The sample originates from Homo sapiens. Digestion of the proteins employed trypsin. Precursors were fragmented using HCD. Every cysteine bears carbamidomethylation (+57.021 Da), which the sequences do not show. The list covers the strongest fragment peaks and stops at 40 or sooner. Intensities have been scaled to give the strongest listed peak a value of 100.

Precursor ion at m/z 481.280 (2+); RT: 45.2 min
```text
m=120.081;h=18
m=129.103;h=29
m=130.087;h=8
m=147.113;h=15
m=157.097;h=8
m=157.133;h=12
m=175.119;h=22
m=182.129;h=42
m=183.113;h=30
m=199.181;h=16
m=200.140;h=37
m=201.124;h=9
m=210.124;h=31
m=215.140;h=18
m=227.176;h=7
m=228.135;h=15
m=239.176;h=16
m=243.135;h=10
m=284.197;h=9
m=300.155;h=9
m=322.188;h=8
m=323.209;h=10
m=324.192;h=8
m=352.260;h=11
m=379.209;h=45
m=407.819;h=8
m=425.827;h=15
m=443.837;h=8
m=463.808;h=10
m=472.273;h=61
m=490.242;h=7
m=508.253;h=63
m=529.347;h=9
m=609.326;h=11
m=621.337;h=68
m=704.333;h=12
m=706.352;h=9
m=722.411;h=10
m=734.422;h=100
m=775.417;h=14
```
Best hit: QVIIQ[Deamidated]GFR, 99%
Mods: deamidation on Q5; Formula: C44H72N12O12; Explained intensity: 65%; Backbone bonds with an ion: 6 of 7; Species: Homo sapiens; Observed mass: 960.545 Da
Fragment ions: 120.081: immonium F; 175.119: y(1)+; 199.181: internal II-CO; 200.140: a(2)+; 210.124: b(2)-H2O+; 215.140: internal IQ[Deamidated]-CO; 227.176: internal II; 228.135: b(2)+; 243.135: internal IQ[Deamidated]; 300.155: internal IQ[Deamidated]G; 322.188: y(2)+; 323.209: b(3)-H2O+; 324.192: b(3)-NH3+; 379.209: y(3)+; 472.273: prec-H2O++; 490.242: y(4)-H2O+; 508.253: y(4)+; 621.337: y(5)+; 734.422: y(6)+